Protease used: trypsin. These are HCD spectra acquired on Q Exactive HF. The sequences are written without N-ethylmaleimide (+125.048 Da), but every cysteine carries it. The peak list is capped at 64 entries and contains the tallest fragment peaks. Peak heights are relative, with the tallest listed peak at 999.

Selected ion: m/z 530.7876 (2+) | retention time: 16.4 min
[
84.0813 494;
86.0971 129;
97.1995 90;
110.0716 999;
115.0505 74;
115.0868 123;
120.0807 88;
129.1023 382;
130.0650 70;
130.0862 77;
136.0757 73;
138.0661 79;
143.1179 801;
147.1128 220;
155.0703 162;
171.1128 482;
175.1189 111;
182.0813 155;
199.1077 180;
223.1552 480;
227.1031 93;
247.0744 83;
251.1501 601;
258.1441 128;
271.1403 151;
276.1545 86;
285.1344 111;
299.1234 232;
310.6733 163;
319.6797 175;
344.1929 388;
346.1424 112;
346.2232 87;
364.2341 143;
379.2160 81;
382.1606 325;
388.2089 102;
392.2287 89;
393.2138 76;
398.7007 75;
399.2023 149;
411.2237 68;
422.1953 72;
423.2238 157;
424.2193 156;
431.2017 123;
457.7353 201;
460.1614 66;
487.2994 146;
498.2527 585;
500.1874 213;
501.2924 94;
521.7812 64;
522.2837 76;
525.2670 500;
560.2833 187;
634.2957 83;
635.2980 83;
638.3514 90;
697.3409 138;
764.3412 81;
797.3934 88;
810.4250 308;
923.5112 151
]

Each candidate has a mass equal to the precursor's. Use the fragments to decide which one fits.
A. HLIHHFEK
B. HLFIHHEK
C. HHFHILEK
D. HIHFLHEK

HLIHHFEK, choice A. b and y ions that find a matching peak: 14 for A, 7 for B, 6 for C and 8 for D.

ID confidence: 99%
What each peak is: 110.0716 is imm. H | 251.1501 is b2 | 84.0813 is imm. K-NH3 | 223.1552 is a2 | 129.1023 is y1-H2O | 810.4250 is y6 | 147.1128 is y1 | 457.7353 is b7++ | 560.2833 is y4 | 319.6797 is b5++ | 310.6733 is b5-H2O++ | 423.2238 is y3 | 923.5112 is y7 | 364.2341 is b3 | 697.3409 is y5 | 86.0971 is imm. L/I | 258.1441 is y2-H2O | 388.2089 is int(IHH) | 501.2924 is b4 | 638.3514 is b5 | 120.0807 is imm. F | 346.2232 is b3-H2O | 276.1545 is y2 | 130.0862 is y1-NH3 | 522.2837 is precursor-H2O++ 13C | 393.2138 is b6++ | 422.1953 is int(HHF) | 521.7812 is precursor-H2O++